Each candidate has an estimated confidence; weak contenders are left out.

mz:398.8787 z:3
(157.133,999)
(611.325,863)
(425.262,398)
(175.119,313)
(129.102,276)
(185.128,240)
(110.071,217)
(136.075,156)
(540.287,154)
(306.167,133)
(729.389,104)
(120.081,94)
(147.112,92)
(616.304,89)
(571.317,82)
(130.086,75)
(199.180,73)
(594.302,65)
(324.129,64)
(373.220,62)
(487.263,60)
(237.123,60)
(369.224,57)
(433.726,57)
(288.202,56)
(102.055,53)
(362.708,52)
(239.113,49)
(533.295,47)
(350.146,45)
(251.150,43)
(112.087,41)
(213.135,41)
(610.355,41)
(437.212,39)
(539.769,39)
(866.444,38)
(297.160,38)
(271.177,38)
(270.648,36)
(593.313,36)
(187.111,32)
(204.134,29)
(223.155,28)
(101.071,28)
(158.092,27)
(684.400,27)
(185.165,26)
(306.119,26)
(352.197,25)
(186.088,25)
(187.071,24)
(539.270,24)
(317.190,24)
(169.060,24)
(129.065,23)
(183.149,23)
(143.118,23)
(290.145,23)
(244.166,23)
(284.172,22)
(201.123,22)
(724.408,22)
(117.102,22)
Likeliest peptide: VQTHLENPTR (prob. 99%)
Molecular formula: C50H83N17O17
Calculated monoisotopic mass: 1193.6153 Da
Organism: Mus musculus
Ions assigned: 175.119: y1 | 373.220: y3 | 187.111: y3 2+ | 487.263: y4 | 616.304: y5 | 729.389: y6 | 866.444: y7 | 433.726: y7 2+ | 158.092: y1-NH3 | 539.270: y9-H2O 2+ | 539.769: y9-NH3 2+ | 101.071: imm(Q) | 102.055: imm(E) | 110.071: imm(H) | 112.087: imm(R-NH3)

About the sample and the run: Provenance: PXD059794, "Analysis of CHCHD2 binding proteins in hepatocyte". Sample species: Mus musculus. Conditions of this sample: material: primary hepatocytes; genotype: overexpression of human CHCHD2 (adenovirus); extract: co-immunoprecipitation eluate. Cleavage enzyme: trypsin. Analysis was carried out on Q Exactive HF.